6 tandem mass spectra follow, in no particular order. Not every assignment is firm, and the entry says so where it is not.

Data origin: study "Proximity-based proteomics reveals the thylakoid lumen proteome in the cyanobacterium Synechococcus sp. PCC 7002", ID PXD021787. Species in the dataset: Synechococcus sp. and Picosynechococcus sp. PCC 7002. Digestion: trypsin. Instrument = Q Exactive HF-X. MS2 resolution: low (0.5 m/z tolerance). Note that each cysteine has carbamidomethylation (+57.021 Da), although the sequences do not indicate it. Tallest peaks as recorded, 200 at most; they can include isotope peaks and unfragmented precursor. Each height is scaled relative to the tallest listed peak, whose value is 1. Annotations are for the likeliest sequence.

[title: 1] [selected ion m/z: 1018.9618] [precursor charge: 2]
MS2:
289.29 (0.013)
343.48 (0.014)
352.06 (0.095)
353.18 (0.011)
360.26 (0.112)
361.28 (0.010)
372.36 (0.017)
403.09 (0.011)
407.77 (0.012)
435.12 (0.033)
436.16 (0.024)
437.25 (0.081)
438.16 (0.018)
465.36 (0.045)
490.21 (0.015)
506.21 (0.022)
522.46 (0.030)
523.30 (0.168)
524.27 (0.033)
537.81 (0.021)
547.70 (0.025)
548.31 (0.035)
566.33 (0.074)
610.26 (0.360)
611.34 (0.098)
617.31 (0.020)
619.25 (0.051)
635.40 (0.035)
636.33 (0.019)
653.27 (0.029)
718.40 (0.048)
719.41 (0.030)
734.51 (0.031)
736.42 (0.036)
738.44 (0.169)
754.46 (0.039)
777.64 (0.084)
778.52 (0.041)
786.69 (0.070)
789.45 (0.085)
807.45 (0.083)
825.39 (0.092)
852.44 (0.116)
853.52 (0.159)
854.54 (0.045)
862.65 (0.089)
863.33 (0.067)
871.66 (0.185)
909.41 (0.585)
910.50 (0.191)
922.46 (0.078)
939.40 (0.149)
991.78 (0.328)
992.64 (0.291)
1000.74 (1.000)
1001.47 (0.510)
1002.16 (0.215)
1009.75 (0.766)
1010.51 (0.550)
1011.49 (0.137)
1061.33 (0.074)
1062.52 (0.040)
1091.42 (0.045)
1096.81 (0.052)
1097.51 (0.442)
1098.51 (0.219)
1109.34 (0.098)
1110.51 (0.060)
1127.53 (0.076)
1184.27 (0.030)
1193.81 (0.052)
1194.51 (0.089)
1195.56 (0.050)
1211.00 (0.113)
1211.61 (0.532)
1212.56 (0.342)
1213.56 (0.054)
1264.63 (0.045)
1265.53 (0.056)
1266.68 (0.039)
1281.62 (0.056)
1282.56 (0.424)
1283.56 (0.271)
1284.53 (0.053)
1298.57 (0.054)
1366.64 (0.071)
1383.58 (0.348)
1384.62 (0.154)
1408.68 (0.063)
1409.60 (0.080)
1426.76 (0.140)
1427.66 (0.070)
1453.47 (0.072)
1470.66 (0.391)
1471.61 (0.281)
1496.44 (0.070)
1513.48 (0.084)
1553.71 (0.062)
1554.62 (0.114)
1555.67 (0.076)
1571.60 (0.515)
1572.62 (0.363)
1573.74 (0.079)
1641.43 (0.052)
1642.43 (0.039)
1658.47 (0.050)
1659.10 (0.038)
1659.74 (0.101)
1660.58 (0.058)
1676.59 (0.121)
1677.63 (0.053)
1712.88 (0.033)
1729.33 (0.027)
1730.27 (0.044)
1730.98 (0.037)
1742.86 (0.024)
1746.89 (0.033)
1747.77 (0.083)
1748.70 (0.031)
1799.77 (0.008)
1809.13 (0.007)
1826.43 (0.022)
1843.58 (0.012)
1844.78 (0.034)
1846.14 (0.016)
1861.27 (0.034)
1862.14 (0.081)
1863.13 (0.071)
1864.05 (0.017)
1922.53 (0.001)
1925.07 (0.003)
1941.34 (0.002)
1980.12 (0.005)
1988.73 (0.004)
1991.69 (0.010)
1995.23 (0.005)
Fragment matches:
b3	352.06
b3 M+1	353.18
y3	360.26
y3 M+1	361.28
a4	437.25
b4	465.36
y4-NH3	506.21
y4	523.30
y4 M+1	524.27
b5-H2O	548.31
b5	566.33
y5	610.26
y5 M+1	611.34
b6-H2O	635.40
b6-H2O M+1	636.33
b6	653.27
b7-H2O	736.42
y6	738.44
b7	754.46
b8-H2O	807.45
b8	825.39
y7	852.44
y17-H2O(2+)	862.65
y17(2+)	871.66
y8	909.41
y8 M+1	910.50
b9-NH3	922.46
b9	939.40
precursor-H2O(2+)	1009.75
y9	1010.51
y9 M+1	1011.49
y10	1097.51
y10 M+1	1098.51
b11	1127.53
y11-NH3	1194.51
y11-NH3 M+1	1195.56
y11	1211.61
y11 M+1	1212.56
y12-H2O	1264.63
y12-NH3	1265.53
y12-NH3 M+1	1266.68
b13-NH3	1281.62
y12	1282.56
y12 M+1	1283.56
b13	1298.57
y13-NH3	1366.64
y13	1383.58
y13 M+1	1384.62
b14-H2O	1408.68
b14-NH3	1409.60
b14	1426.76
b14 M+1	1427.66
y14	1470.66
y14 M+1	1471.61
y15-H2O	1553.71
y15-NH3	1554.62
y15-NH3 M+1	1555.67
y15	1571.60
y15 M+1	1572.62
b16-NH3	1659.74
b16-NH3 M+1	1660.58
b16	1676.59
b16 M+1	1677.63
b17	1747.77
b17 M+1	1748.70
b18-NH3	1844.78
Interpretation: MYGITSTANSTGNQSYANR as its M+1 isotope (very high, 99%)

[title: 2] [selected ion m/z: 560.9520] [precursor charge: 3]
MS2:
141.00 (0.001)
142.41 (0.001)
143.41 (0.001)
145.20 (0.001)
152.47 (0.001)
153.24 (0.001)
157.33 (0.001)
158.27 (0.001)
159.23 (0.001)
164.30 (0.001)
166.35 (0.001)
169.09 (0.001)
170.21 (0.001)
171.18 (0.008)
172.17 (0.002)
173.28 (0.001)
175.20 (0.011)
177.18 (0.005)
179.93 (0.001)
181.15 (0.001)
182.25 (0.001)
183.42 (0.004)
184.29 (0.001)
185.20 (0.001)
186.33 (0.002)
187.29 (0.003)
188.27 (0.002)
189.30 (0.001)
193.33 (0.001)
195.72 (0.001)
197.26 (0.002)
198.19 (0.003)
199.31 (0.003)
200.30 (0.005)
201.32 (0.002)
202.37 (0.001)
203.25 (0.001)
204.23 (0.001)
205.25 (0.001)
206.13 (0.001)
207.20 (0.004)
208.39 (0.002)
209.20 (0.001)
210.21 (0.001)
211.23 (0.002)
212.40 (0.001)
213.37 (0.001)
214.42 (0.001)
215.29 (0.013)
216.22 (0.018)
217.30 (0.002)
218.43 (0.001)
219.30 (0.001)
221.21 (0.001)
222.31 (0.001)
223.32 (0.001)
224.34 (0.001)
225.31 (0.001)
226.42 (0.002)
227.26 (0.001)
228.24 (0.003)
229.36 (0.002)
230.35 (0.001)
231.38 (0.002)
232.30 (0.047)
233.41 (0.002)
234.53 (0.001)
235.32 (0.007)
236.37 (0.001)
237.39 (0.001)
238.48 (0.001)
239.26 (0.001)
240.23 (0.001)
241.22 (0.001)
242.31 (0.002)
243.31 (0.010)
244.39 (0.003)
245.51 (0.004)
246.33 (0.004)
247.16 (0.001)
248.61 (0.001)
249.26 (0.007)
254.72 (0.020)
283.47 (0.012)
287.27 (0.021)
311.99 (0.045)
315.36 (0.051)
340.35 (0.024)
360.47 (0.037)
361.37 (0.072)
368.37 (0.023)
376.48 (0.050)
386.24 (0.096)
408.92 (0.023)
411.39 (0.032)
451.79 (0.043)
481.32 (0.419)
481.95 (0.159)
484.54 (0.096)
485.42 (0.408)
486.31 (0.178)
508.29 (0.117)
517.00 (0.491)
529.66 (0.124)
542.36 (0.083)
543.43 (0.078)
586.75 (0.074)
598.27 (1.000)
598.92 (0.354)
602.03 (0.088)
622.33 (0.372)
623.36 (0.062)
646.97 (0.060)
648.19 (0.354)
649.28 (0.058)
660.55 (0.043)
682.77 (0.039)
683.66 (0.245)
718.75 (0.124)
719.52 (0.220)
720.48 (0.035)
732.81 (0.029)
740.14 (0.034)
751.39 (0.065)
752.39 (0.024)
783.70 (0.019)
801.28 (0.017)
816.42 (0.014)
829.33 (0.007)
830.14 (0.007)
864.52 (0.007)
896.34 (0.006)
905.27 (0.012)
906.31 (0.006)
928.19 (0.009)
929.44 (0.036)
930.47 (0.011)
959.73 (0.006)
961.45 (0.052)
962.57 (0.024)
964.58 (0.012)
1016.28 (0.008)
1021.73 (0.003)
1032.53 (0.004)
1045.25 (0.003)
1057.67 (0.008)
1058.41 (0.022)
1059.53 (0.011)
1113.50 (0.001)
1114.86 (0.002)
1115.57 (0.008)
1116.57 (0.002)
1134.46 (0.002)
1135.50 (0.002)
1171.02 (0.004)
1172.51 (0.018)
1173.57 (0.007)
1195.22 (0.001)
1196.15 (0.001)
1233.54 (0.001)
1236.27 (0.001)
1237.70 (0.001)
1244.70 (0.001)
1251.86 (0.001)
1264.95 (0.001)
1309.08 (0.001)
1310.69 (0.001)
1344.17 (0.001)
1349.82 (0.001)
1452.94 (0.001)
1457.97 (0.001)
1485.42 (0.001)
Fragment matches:
y2	232.30
a4	287.27
y6(2+)	311.99
b4	315.36
b8(2+)	360.47
y3	361.37
b5-H2O	368.37
y7(2+)	376.48
b5	386.24
b9(2+)	408.92
y9(2+)	481.32
b6	485.42
b6 M+1	486.31
y4	508.29
y10(2+)	517.00
b11(2+)	529.66
b13(2+)	586.75
y11(2+)	598.27
y6	622.33
y6 M+1	623.36
y12(2+) or b7	648.19
b14(2+)	660.55
y13(2+)	683.66
b8	719.52
b8 M+1	720.48
y14(2+)	732.81
y7	751.39
y7 M+1	752.39
b10	929.44
b10 M+1	930.47
y9	961.45
y9 M+1	962.57
b11	1058.41
b11 M+1	1059.53
Interpretation: SGAVAVYAPLEGGFEGR as its M+1 isotope (very high, 99%)

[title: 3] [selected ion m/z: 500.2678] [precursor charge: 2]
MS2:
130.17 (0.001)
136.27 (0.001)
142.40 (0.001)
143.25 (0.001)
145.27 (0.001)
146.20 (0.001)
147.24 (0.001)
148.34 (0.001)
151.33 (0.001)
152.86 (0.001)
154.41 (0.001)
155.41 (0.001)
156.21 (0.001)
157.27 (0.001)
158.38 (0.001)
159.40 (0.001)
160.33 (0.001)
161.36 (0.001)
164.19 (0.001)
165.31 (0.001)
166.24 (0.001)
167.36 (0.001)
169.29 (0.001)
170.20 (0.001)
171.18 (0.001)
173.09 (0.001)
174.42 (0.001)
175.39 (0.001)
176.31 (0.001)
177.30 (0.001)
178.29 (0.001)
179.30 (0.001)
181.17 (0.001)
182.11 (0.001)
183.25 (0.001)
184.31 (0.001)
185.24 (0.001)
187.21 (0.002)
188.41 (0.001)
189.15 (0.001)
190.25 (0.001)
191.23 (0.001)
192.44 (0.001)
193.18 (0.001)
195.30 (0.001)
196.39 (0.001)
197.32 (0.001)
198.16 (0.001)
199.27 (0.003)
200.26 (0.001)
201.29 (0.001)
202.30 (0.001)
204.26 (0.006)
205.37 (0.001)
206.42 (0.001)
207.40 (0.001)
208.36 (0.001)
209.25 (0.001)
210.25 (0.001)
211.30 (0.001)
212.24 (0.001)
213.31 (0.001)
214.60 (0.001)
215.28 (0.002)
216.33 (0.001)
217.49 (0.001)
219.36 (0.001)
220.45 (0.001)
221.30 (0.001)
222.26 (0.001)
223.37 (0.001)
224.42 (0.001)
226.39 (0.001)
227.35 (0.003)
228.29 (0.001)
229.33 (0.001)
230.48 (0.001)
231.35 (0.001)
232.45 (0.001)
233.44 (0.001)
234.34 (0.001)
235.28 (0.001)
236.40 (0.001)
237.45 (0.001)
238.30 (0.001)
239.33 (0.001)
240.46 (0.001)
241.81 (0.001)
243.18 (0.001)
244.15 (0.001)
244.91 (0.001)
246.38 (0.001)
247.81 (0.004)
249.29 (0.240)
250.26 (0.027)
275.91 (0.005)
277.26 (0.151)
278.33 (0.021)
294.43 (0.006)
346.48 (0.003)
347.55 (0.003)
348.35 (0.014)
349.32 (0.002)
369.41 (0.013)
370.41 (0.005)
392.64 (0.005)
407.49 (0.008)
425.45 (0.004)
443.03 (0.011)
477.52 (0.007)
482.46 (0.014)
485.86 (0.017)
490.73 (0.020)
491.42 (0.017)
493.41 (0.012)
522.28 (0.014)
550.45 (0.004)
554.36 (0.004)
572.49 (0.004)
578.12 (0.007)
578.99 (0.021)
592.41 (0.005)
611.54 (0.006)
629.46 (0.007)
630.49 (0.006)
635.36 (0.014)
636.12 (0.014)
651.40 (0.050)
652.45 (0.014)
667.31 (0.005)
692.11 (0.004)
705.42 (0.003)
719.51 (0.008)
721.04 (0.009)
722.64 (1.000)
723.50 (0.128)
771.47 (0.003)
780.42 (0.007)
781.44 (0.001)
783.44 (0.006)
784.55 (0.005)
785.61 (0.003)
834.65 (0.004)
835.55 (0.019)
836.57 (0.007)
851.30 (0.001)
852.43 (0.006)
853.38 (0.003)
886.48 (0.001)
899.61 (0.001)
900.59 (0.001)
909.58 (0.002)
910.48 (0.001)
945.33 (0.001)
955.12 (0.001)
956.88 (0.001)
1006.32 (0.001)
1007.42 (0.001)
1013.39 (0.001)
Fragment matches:
a2	249.29
b2	277.26
y5	651.40
y5 M+1	652.45
y6	722.64
y6 M+1	723.50
Interpretation: YLAEDLFK as its M+1 isotope (high, 90%)

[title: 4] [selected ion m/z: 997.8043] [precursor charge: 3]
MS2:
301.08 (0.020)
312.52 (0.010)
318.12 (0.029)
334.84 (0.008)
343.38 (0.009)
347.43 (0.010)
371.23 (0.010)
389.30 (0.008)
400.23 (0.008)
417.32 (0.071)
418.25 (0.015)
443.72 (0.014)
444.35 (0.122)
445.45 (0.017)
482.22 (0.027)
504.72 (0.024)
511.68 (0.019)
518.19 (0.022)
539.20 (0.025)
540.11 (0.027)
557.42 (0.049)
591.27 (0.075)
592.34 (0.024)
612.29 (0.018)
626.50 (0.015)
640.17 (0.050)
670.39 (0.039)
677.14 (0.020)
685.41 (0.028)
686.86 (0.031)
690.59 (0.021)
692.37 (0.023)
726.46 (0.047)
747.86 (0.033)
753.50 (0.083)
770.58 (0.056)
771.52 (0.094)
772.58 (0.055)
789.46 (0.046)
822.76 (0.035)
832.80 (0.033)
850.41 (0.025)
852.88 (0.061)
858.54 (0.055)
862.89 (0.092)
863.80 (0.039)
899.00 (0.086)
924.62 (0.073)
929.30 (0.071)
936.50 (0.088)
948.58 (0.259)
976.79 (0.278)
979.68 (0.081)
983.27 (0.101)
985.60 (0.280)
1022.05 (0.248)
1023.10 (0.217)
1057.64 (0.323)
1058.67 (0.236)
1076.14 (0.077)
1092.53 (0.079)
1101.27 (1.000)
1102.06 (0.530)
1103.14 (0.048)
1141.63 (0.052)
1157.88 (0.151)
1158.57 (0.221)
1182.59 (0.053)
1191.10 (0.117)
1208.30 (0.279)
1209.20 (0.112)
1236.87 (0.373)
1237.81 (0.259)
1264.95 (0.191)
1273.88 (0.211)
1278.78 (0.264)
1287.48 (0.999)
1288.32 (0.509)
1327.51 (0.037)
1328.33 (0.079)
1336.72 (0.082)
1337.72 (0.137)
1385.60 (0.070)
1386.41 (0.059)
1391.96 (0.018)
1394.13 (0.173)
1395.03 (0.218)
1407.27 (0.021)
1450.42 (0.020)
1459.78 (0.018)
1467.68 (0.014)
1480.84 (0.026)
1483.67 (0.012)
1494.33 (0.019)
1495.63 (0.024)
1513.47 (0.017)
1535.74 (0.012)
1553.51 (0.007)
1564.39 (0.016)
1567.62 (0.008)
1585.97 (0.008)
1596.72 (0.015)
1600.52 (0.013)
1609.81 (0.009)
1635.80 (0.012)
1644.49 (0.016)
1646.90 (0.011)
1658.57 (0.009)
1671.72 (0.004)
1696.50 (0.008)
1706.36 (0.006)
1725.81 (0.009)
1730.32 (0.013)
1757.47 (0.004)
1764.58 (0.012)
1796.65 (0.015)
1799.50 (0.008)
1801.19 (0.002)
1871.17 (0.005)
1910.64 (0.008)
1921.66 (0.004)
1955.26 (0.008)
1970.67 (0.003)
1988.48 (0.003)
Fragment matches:
b3	318.12
b4	417.32
b4 M+1	418.25
b5	518.19
y6	685.41
b8-H2O	771.52
b8-H2O M+1	772.58
b8	789.46
y18(2+)	948.58
y19(2+)	1022.05
y20(2+)	1057.64
y21(2+)	1101.27
y22(2+)	1157.88
y23(2+)	1208.30
y24(2+)	1236.87
b26-H2O(2+) or y25-NH3(2+)	1278.78
b26(2+) or y25(2+)	1287.48
y26(2+)	1336.72
y27(2+)	1394.13
Interpretation: TTDVTGTISAFTADDGSSAEMVM[Oxidation]PGDRIK as its M+2 isotope (low, 60%) or TTDVTGTISAFTADDGSSAEM[Oxidation]VMPGDRIK as its M+2 isotope (very low, 30%)
The site of the modification is ambiguous.

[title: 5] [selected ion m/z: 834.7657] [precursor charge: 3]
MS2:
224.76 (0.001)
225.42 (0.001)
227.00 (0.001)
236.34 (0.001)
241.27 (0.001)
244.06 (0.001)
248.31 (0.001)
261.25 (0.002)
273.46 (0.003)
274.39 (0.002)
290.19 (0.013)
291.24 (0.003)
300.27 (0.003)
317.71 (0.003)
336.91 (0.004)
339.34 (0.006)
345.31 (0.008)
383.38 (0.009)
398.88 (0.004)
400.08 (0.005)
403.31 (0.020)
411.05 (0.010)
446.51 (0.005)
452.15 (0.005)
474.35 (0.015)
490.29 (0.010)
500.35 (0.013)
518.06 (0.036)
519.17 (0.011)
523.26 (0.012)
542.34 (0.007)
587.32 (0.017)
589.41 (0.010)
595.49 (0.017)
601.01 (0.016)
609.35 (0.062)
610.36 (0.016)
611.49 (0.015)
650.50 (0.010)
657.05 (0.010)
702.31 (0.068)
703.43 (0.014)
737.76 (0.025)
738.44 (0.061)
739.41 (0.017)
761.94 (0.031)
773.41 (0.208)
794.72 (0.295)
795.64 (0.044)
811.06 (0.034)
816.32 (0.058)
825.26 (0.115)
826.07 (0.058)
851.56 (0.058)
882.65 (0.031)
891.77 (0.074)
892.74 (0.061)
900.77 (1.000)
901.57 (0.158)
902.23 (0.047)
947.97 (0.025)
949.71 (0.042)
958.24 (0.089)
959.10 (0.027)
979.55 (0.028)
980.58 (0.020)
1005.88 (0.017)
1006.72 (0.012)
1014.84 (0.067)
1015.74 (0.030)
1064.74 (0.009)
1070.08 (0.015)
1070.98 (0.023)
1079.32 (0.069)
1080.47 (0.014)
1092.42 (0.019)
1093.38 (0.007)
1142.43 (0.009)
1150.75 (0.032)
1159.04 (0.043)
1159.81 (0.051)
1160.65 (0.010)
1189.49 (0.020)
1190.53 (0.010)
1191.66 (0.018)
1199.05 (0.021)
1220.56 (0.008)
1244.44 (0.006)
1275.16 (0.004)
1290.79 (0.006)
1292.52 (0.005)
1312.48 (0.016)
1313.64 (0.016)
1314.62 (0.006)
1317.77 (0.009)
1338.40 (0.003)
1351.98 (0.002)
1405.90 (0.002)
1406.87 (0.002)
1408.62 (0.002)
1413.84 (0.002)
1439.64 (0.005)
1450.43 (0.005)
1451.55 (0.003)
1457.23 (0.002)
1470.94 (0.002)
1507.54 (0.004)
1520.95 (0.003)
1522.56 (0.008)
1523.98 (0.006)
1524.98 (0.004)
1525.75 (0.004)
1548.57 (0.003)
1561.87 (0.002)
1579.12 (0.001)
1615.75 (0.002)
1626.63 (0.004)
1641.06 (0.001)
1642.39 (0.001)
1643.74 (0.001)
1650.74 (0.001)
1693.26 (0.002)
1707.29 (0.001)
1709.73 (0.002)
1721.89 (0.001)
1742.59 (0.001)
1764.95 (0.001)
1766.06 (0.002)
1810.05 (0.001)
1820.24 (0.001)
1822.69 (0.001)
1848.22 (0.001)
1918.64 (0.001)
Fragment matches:
y5	609.35
y5 M+1	610.36
b6	702.31
b6 M+1	703.43
y12(2+)	737.76
y6	738.44
y6 M+1	739.41
b13(2+)	761.94
y19(3+)	773.41
y13(2+)	794.72
y20(3+)	811.06
y7	851.56
b15(2+)	882.65
y15(2+)	900.77
y16(2+)	958.24
y8	979.55
y8 M+1	980.58
y17(2+)	1014.84
y18(2+)	1079.32
y19(2+)	1159.04
Interpretation: ALCELDPDNRQPLKIEGYLTR as its M+1 isotope (very high, 99%)

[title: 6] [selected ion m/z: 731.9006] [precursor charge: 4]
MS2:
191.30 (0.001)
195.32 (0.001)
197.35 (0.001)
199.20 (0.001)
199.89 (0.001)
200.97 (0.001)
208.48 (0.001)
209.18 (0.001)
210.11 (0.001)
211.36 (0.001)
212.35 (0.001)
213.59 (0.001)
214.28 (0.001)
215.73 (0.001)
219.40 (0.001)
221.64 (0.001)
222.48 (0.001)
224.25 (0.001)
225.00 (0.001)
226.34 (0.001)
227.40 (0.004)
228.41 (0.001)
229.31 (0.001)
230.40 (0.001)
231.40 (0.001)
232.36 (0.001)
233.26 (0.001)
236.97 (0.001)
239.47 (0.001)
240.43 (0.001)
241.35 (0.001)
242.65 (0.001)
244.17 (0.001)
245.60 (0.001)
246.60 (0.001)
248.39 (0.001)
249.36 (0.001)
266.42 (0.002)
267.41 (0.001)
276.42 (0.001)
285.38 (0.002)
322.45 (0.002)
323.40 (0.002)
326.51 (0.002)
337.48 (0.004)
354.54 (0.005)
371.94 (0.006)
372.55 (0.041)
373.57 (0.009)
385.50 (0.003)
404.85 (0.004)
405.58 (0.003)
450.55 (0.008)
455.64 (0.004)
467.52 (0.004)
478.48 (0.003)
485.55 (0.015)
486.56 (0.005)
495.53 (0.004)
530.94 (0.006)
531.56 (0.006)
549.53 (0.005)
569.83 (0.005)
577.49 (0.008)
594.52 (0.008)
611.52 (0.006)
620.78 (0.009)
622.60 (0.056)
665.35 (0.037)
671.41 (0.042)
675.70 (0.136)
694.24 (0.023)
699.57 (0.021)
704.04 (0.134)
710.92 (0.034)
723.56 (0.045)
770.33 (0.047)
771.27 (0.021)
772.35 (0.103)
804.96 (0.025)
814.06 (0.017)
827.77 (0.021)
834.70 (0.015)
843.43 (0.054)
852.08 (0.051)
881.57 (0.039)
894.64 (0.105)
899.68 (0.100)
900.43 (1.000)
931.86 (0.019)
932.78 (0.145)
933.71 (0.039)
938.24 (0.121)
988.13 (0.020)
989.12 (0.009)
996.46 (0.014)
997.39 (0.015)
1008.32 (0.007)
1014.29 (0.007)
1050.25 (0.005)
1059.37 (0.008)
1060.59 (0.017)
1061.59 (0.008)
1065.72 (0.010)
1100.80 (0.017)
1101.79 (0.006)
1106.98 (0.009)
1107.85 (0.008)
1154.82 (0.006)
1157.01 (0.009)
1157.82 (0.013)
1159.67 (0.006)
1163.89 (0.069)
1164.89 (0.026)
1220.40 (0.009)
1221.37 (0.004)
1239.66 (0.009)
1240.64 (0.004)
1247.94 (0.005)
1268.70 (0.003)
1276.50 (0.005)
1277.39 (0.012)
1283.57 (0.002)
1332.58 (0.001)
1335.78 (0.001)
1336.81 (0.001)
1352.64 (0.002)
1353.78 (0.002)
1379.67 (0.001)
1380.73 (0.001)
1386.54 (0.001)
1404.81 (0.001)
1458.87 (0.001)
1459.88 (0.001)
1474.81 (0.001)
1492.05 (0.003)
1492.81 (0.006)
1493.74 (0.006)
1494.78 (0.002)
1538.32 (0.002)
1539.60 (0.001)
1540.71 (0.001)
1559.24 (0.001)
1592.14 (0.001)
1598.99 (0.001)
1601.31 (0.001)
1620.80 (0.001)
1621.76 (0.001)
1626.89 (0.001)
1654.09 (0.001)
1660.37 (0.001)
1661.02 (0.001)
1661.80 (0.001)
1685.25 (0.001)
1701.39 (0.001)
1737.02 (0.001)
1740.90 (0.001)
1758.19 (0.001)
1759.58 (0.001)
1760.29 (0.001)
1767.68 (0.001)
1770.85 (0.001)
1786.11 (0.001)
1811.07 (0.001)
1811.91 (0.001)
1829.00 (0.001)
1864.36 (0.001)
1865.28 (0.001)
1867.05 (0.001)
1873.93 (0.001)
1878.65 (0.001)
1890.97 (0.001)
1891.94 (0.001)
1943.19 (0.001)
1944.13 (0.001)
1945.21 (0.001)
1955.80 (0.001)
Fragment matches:
y4	372.55
y4 M+1	373.57
y6	671.41
y14(2+)	770.33
y22(3+)	804.96
y15(2+)	827.77
b16(2+)	843.43
b9 or y17(2+)	932.78
Interpretation: LLGNNVIAHKPLDGEITTQTHWLPAGK as its M+1 isotope (high, 95%)